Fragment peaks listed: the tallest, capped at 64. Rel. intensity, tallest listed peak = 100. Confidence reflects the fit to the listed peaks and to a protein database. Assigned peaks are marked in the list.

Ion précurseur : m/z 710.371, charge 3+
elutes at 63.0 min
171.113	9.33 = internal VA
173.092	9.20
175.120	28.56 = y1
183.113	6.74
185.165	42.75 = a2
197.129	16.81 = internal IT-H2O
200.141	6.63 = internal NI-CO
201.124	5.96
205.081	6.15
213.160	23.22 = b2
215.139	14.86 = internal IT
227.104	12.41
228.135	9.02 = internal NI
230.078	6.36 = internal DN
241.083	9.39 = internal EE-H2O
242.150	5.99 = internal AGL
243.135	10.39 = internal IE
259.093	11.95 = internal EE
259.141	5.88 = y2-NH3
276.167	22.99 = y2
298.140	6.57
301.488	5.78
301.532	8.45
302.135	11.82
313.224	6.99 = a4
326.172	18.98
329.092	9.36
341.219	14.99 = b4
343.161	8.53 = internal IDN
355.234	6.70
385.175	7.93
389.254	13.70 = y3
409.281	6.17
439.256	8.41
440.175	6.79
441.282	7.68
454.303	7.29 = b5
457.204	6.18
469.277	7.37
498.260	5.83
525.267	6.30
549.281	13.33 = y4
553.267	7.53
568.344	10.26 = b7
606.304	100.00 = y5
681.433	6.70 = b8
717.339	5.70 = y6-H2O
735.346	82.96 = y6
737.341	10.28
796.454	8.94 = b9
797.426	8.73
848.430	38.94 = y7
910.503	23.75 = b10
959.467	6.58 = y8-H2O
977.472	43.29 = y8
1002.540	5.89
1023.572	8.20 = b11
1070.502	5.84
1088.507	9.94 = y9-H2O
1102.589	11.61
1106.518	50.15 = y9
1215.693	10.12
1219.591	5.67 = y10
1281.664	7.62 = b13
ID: IVAGLGGIDNIEEIEGC[Carbamidomethyl]ITR, high
Calculated mass: 2128.0834 Da
Bonds covered: 16 of 19
Order not fixed by the main ion series: I1-V2, A3-G4

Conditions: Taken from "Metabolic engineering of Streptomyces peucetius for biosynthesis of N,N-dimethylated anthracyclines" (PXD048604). Biological source: Streptomyces peucetius subsp. caesius. The proteins were cleaved with trypsin. These are HCD spectra acquired on Q Exactive HF.